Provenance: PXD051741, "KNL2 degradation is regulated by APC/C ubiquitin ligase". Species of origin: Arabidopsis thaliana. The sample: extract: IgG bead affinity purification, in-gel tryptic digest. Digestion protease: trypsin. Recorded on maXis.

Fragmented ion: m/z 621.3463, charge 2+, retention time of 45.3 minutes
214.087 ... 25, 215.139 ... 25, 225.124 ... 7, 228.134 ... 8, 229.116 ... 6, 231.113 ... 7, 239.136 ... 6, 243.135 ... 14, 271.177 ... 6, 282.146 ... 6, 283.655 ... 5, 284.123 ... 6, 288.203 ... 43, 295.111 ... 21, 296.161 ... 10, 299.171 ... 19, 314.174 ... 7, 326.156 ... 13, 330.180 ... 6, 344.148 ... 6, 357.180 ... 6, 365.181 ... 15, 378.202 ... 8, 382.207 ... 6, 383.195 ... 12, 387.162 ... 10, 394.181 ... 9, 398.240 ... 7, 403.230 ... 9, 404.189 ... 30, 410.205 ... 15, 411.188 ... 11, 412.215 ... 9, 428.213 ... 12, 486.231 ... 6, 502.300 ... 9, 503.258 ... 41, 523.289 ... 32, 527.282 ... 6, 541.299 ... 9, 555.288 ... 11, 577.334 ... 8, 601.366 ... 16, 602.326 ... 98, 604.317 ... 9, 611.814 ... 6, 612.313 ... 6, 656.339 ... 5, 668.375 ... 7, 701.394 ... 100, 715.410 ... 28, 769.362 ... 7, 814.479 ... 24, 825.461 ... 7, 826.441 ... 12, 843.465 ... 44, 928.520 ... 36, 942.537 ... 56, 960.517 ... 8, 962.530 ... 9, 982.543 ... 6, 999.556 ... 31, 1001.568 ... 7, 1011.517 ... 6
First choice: ELANLVVVGGDR [99%]
PTMs: none; Molecular formula: C53H92N16O18; Theoretical neutral mass: 1240.6776 Da; Matched intensity: 52%; Bond coverage: 7 of 11; Order not fixed by the main ion series: E1-L2, G9-R12
What each peak is: 404.189 -> y4, 503.258 -> y5, 602.326 -> y6, 701.394 -> y7, 814.479 -> y8, 928.520 -> y9, 999.556 -> y10, 243.135 -> b2, 314.174 -> b3, 428.213 -> b4, 541.299 -> b5, 387.162 -> y4-NH3, 486.231 -> y5-NH3, 225.124 -> b2-H2O, 296.161 -> b3-H2O, 410.205 -> b4-H2O, 411.188 -> b4-NH3, 523.289 -> b5-H2O, 215.139 -> a2, 228.134 -> int NL, 299.171 -> int LAN, 398.240 -> int ANLV
Another precursor seems to contribute: DLDDLLAAHEK, 2+, precursor 620.31. Ions: 344.148 -> b3, 555.288 -> y5, 668.375 -> y6, 1011.517 -> y9